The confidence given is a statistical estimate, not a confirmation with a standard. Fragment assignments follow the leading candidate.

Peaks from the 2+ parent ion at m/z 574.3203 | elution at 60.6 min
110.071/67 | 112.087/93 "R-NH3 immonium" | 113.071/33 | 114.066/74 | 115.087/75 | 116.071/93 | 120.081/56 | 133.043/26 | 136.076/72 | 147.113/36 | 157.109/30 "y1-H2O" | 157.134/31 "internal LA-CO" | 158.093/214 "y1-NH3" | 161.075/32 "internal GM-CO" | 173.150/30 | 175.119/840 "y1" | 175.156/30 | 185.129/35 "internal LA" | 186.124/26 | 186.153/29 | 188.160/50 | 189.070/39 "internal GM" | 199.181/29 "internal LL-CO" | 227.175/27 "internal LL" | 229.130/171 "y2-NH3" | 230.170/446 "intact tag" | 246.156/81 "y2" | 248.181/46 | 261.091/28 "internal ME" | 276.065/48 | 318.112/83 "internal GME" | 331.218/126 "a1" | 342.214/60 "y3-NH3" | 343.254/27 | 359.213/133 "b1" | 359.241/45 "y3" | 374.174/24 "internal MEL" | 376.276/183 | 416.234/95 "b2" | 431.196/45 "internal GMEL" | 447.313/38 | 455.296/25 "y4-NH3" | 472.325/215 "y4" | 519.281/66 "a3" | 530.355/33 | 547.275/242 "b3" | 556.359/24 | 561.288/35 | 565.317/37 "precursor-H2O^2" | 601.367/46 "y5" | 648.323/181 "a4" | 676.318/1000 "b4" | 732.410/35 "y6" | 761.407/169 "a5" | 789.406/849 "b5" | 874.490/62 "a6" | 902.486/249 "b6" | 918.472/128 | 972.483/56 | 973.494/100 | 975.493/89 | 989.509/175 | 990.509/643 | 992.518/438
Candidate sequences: {"[+229.1629]-EGMELLAR": "firm, 99%"}
Chemical formula: C46[13C]4H87N12[15N]O15S | Calculated mass: 1146.6270 Da | Bond coverage: 7 of 7 | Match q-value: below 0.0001 | Protein match: Rab3 GTPase-activating protein non-catalytic subunit (RAB3GAP2, Q9H2M9) | Protein positions: 1323-1330

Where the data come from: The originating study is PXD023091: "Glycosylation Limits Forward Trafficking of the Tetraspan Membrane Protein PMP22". Organism: Homo sapiens. Conditions of this sample: strain: HEK293; material: cell lysate; treatment: anti-myc co-immunoprecipitation (PMP22 bait); extract: anti-myc immunoprecipitate; method: TMT 6-plex, MudPIT LC-MS/MS. Digestion enzyme: trypsin. The spectra were recorded with HCD fragmentation.